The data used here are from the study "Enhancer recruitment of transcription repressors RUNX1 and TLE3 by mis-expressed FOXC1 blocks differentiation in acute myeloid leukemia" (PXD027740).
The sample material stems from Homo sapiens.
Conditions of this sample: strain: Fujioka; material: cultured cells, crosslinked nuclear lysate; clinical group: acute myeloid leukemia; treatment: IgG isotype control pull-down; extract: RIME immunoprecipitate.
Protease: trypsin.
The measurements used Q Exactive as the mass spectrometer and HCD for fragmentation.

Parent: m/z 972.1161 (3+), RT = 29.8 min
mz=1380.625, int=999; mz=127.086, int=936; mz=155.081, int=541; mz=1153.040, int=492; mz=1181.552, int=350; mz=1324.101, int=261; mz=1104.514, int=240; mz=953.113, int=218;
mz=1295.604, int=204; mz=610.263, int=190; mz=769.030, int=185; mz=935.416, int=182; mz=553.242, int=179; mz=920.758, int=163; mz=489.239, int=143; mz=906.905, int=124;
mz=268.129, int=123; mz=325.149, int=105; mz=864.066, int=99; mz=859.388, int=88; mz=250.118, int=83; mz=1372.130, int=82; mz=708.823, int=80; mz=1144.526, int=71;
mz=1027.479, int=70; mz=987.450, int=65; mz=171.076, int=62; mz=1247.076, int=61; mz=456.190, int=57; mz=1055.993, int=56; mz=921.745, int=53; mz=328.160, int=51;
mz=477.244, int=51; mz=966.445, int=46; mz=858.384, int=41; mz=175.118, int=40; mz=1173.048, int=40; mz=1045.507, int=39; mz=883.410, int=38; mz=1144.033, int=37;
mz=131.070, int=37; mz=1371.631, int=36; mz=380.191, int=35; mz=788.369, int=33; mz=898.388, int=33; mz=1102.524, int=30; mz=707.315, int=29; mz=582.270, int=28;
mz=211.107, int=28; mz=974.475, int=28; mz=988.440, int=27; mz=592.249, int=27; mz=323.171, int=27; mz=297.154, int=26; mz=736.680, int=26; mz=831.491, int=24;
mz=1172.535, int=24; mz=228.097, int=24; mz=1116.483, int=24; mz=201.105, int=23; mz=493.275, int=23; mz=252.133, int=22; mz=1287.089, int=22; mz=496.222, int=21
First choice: GPP[Oxidation]GPMGPPGLAGPP[Oxidation]GESGREGAP[Oxidation]GAEGSP[Oxidation]GR (confidence 75%)
Measured neutral mass: 2913.326 Da
Peak identities: 175.118 y1, 489.239 y5, 859.388 y9, 987.450 y11, 1116.483 y12, 708.823 y15^2+, 858.384 y18^2+, 906.905 y19^2+, 935.416 y20^2+, 1027.479 y22^2+, 1055.993 y23^2+, 1104.514 y24^2+, 1153.040 y25^2+, 1181.552 y26^2+, 1247.076 y27^2+, 1295.604 y28^2+, 1324.101 y29^2+, 1380.625 y30^2+, 920.758 y30^3+, 953.113 y31^3+, 155.081 b2, 268.129 b3, 325.149 b4, 553.242 b6, 610.263 b7, 707.315 b8, 974.475 b11, 1045.507 b12, 1102.524 b13, 328.160 y3-NH3, 898.388 y19-NH3^2+, 1144.033 y25-H2O^2+, 1144.526 y25-NH3^2+, 1172.535 y26-H2O^2+, 1173.048 y26-NH3^2+, 1287.089 y28-NH3^2+, 1371.631 y30-H2O^2+, 1372.130 y30-NH3^2+, 250.118 b3-H2O, 592.249 b7-H2O, 127.086 a2, 297.154 a4, 582.270 a7, 966.445 prec-NH3^3+, 171.076 int P[Oxidation]G, 211.107 int PP[Oxidation], 252.133 int GPP, 456.190 int P[Oxidation]GPMG, 493.275 int PPGLAG, 496.222 int PP[Oxidation]GPM